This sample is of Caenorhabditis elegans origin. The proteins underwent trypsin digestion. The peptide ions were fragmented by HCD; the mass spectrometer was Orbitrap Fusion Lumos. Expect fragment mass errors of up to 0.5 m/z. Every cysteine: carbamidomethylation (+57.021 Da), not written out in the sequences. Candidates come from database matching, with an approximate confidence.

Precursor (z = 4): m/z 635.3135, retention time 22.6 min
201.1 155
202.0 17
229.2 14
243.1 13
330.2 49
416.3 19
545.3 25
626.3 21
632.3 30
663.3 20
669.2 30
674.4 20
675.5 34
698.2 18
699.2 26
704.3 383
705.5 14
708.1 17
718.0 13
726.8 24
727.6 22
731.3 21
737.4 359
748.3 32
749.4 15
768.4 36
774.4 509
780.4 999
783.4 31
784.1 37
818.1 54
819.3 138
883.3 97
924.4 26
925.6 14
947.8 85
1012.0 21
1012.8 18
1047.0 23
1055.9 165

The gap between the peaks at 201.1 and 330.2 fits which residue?
The interval measures 129.1 and matches glutamate (E), residue mass 129.0.

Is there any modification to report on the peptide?
Negative.

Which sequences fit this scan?
  SLEVSEEKALQREDSYEEQIR, near certain, 99%

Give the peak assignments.
201.1 -> b2+, 330.2 -> b3+, 545.3 -> y4+, 632.3 -> y15+++, 704.3 -> y17+++, 726.8 -> y11++, 737.4 -> y18+++, 774.4 -> b7+, 780.4 -> y19+++, 783.4 -> y12++, 819.3 -> y13++ or y6-H2O+, 883.3 -> y14++, 924.4 -> y7+, 925.6 -> y7+ M+1, 947.8 -> y15++, 1012.0 -> y16++, 1055.9 -> y17++